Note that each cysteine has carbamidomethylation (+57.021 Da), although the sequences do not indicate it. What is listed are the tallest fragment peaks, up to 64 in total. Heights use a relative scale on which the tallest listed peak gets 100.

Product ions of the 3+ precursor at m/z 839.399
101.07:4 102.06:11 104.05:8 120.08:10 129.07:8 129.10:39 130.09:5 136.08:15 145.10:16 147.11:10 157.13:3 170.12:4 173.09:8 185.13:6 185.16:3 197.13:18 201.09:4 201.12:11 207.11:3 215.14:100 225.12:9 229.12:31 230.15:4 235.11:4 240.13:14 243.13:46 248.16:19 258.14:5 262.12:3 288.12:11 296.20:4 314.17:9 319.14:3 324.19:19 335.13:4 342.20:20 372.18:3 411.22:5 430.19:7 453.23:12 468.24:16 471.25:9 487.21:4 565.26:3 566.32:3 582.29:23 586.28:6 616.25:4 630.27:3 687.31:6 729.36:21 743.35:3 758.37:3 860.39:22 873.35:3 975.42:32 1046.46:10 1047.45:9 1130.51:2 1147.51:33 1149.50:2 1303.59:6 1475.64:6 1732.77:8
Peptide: EIVELAEKEGDGVTADMFNGYTK, probability 0.99
Chemical formula: C109H170N26O40S; Theoretical neutral mass: 2515.1788 Da; Share of listed intensity explained: 87%; Backbone bonds with an ion: 16 of 22; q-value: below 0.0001; Precursor neutral mass: 2515.175 Da
Explained peaks:
102.06	a1+
104.05	Imm-M
120.08	Imm-F
129.10	y1-H2O+
130.09	y1-NH3+
136.08	Imm-Y
145.10	internal TA-CO
147.11	y1+
157.13	internal LA-CO
173.09	internal TA
185.13	internal LA
201.09	internal AE
201.12	internal VT
215.14	a2+
225.12	b2-H2O+
229.12	internal VE
230.15	y2-H2O+
240.13	internal EK-H2O
243.13	b2+
248.16	y2+
258.14	internal EK
262.12	internal FN
288.12	internal TAD
314.17	internal ELA
319.14	internal FNG
324.19	b3-H2O+
335.13	internal NGY
342.20	b3+
411.22	y3+
430.19	internal KEGD
453.23	b4-H2O+
468.24	y4+
471.25	b4+
565.26	y5-NH3+
566.32	b5-H2O+
582.29	y5+
729.36	y6+
860.39	y7+
975.42	y8+
1046.46	y9+
1147.51	y10+
1303.59	y12+
1475.64	y14+
1732.77	y16+

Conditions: Sample conditions: material: cell pellet. Proteins were proteolysed with trypsin. Note that the instrument was Q Exactive.